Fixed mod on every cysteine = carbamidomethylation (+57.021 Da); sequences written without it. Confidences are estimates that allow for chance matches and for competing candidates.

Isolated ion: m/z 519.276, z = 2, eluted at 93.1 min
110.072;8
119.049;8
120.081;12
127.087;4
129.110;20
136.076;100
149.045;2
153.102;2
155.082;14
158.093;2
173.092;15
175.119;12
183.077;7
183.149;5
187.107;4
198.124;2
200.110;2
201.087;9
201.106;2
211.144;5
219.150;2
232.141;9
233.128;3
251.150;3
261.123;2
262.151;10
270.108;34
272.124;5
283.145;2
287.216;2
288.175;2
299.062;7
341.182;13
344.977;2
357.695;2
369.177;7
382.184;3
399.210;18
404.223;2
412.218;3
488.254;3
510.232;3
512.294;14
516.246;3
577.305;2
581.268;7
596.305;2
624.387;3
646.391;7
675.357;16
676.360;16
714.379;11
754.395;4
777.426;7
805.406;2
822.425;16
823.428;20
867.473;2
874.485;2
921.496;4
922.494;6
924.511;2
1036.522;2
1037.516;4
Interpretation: YPMSALLSR
Est. probability: 0.99
Chemical formula: C46H76N12O13S; Bond coverage: 5 of 8; Protein: Reticulon-3 (RTN3, O95197); Residues: 305-313; Residues whose order the peaks leave open: S4-L7
Assigned peaks: 136.08 = Y immonium; 158.09 = y1-17; 175.12 = y1; 233.13 = a2; 261.12 = b2; 262.15 = y2; 646.39 = y6; 777.43 = y7; 874.49 = y8

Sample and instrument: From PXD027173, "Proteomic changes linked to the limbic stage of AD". Taxonomy: Homo sapiens. Sample conditions: material: brain tissue, entorhinal cortex; clinical group: Alzheimer's disease (Braak stage III-IV); extract: NAS-d3 chemical acetylation, unenriched peptides (global proteome and acetylome). The proteins were cleaved with trypsin. The mass spectrometer used was Q Exactive HF, with HCD as the fragmentation method.